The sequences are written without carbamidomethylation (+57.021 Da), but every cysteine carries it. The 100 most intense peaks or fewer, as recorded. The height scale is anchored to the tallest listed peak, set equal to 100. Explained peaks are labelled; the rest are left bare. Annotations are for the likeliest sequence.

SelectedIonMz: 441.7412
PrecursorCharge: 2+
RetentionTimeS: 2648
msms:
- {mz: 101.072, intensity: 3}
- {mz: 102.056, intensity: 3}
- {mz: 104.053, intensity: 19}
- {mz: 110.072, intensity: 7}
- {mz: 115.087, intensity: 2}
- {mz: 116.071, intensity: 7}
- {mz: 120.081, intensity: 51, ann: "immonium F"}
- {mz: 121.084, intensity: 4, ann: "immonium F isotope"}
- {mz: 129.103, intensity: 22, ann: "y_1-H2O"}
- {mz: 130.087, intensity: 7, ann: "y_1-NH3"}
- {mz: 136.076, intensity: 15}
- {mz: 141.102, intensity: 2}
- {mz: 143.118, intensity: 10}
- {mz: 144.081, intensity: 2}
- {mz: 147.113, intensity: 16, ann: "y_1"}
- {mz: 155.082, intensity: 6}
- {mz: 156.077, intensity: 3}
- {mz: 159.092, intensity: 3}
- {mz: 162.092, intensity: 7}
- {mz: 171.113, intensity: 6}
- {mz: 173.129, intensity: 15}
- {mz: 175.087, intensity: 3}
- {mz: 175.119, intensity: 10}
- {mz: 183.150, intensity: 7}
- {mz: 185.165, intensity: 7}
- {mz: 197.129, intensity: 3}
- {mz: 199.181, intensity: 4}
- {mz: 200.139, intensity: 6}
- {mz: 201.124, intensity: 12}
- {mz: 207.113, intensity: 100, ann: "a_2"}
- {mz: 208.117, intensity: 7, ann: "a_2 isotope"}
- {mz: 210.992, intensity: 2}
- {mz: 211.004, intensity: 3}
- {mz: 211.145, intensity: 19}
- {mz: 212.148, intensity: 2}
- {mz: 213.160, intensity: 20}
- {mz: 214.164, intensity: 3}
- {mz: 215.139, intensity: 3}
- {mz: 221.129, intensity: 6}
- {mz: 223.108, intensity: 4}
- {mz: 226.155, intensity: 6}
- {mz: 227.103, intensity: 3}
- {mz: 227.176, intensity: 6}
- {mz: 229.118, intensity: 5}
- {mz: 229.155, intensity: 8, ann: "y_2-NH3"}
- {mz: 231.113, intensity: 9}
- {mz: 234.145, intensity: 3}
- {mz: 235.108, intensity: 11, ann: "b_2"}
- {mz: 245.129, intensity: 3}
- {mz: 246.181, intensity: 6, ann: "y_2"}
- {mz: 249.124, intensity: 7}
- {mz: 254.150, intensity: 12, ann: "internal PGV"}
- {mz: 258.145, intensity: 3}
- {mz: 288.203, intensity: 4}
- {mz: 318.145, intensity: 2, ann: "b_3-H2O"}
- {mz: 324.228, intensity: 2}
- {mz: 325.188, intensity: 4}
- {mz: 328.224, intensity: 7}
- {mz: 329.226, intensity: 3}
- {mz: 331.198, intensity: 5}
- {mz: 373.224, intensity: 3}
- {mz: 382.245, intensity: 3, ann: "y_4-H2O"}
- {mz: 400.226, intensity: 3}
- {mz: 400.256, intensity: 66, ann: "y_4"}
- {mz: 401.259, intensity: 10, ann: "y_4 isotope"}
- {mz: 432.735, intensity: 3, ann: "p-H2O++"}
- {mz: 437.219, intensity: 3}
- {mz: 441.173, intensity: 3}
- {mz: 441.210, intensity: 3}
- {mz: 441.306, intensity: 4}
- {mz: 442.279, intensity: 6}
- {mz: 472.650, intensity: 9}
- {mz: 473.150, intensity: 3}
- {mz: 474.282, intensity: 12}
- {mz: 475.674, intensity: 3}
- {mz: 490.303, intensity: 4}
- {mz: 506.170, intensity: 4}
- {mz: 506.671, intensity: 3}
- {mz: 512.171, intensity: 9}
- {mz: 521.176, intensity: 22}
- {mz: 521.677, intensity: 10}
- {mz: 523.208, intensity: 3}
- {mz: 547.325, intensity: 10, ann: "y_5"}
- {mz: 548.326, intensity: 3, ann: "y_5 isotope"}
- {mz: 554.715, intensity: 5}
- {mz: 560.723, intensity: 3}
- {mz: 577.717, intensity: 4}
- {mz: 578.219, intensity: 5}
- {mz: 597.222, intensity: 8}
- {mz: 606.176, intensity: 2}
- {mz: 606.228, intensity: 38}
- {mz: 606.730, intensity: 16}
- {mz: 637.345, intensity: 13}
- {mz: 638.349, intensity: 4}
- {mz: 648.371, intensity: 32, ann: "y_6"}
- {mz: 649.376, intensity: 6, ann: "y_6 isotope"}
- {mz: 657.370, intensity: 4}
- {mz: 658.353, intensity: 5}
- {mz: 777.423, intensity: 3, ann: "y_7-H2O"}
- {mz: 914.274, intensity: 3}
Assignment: SFTFPGVK - 0.99
Modifications: none; Backbone bonds with an ion: 5 of 7

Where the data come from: The sample comes from Actinia fragacea. Conditions of this sample: extract: SDT buffer protein extract, trypsin digest. The digest was prepared with trypsin. Mass spectrometer Q Exactive HF, fragmentation HCD.